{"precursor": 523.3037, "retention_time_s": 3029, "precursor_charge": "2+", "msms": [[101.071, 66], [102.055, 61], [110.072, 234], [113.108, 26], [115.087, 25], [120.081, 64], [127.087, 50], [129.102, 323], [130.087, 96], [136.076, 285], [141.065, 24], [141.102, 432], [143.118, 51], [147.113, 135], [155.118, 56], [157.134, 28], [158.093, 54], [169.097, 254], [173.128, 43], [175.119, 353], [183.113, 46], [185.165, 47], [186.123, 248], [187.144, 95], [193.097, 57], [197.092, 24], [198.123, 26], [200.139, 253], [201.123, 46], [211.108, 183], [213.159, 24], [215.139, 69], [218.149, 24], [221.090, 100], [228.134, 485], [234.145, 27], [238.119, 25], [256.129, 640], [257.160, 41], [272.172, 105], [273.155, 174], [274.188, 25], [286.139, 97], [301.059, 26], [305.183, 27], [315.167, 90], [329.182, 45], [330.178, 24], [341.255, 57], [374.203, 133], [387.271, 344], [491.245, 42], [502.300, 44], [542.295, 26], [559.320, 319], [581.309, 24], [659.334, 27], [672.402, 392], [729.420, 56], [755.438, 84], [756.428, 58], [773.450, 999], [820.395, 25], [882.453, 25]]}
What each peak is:
- 175.119: y1 +R
- 274.188: y2 +V
- 387.271: y3 +L
- 502.300: y4 +D
- 559.320: y5 +G
- 672.402: y6 +L
- 773.450: y7 +T
- 273.155: b2 +SK[Carbamidomethyl]
- 374.203: b3 +T
- 659.334: b6 +LGD
- 158.093: y1-17
- 257.160: y2-17
- 542.295: y5-17
- 755.438: y7-18
- 756.428: y7-17
- 256.129: b2-17
- 185.165: LV-28 internal
- 187.144: TL-28 internal
- 213.159: LV internal
- 215.139: TL internal
- 286.139: LGD internal
Proposed peptides:
  SK[Carbamidomethyl]TLGDLVR, probability 50%
  [Carbamidomethyl]-SKTLGDLVR, probability 20%
  something else, probability 30%
The peaks do not settle the modification site.
Precursor neutral mass: 1044.593 Da

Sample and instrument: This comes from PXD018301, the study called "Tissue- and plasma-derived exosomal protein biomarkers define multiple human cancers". The study covers Homo sapiens and Mus musculus. Recorded for this sample: strain: Pan02 (pancreatic cancer cell line); material: exosomes from cell culture supernatant; extract: sequential ultracentrifugation, tryptic digest. Digest: trypsin. MS/MS fragmentation: HCD.